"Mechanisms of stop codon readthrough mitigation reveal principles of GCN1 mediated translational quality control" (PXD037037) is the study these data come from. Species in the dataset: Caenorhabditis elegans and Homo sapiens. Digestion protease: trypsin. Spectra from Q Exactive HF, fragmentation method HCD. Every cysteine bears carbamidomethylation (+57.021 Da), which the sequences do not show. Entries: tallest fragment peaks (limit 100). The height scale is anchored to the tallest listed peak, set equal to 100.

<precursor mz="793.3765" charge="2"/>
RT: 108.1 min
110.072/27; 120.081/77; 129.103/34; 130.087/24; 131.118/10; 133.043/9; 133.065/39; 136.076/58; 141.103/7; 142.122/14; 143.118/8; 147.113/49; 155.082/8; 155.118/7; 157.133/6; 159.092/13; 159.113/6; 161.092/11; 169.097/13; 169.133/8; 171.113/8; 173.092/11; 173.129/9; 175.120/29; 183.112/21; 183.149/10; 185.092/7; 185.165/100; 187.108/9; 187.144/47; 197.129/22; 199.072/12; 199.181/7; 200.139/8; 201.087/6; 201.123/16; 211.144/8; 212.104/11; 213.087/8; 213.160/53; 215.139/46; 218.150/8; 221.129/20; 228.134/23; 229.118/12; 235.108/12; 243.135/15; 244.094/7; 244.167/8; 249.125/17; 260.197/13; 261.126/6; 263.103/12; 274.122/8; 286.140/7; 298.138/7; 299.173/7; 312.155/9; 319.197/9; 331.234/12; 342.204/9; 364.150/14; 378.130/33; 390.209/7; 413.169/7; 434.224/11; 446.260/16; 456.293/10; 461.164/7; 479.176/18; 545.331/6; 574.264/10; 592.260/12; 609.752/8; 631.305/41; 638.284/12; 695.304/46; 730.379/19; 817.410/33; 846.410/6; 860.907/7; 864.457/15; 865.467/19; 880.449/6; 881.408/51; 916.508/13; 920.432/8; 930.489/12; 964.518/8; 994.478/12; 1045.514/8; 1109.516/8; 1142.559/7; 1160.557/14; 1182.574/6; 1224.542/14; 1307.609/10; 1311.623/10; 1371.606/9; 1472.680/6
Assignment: ITFDDLSVGGM(+15.99)DTAK
How sure: near certain
Mods: oxidation on M11 | Chemical formula: C67H108N16O26S | Calculated mass: 1584.7341 Da | Observed mass: 1584.738 Da | Order taken from the database: I1-T2, S7-V8, G10-M11
Ions assigned: 120.08 F immonium, 129.10 y1-H2O, 130.09 y1-NH3, 147.11 y1, 187.14 a2, 197.13 b2-H2O, 200.14 y2-H2O, 201.12 y2-NH3, 215.14 b2, 218.15 y2, 319.20 y3, 364.15 int. TFD, 378.13 int. FDD, 434.22 y4, 479.18 int. TFDD, 592.26 b5, 631.31 y7-CH4SO, 638.28 y6, 695.30 y7, 817.41 y9-CH4SO, 881.41 y9, 930.49 y10-CH4SO, 994.48 y10, 1045.51 y11-CH4SO, 1109.52 y11, 1224.54 y12, 1307.61 y13-CH4SO, 1371.61 y13